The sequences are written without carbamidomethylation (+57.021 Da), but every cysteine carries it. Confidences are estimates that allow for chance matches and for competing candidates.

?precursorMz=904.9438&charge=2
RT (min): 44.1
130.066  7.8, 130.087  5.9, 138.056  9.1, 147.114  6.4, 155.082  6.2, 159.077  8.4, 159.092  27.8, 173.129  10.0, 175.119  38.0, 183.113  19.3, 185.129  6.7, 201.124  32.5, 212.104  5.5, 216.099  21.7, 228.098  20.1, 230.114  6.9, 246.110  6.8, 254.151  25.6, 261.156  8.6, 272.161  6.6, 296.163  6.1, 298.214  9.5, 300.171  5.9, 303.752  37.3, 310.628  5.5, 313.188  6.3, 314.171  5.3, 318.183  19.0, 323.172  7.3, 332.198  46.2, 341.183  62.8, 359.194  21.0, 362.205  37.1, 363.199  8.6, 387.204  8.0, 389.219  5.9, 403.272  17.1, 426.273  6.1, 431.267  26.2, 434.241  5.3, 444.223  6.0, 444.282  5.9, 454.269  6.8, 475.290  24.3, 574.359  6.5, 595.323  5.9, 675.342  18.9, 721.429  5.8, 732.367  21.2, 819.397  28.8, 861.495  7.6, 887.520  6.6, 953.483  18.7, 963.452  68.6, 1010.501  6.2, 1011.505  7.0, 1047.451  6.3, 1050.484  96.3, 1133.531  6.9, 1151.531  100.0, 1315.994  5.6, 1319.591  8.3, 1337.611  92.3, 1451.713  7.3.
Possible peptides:
  LSASIWTSGSSGPGSASTR, 99%
Formula: C75H121N23O29; Calculated mass: 1807.8701 Da; Precursor mass error: +1.7 ppm; Matched intensity: 66%; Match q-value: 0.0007; Peptide ends: one end was not made by the enzyme; Order taken from the database: L1-S2, G9-S10, P13-S15, S17-T18
Ion assignments: 1151.531 y13, 1050.484 y12, 1337.611 y14, 963.452 y11, 341.183 b4-H2O, 175.119 y1, 201.124 b2, 819.397 y9, 159.092 imm(W), 254.151 b3-H2O, 216.099 int GSA, 732.367 y8, 359.194 b4, 228.098 int SAS-H2O, 183.113 b2-H2O, 675.342 y7, 173.129 a2, 363.199 y3, 159.077 int SA, 1319.591 y14-H2O, 387.204 int SIW, 1133.531 y13-H2O, 454.269 b5-H2O, 246.110 int SAS, 272.161 b3, 155.082 int GP, 300.171 int IW, 212.104 int GPG, 434.241 y4

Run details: Sample source (organism): Equus caballus. Proteolysis: trypsin. Instrument: Q Exactive HF.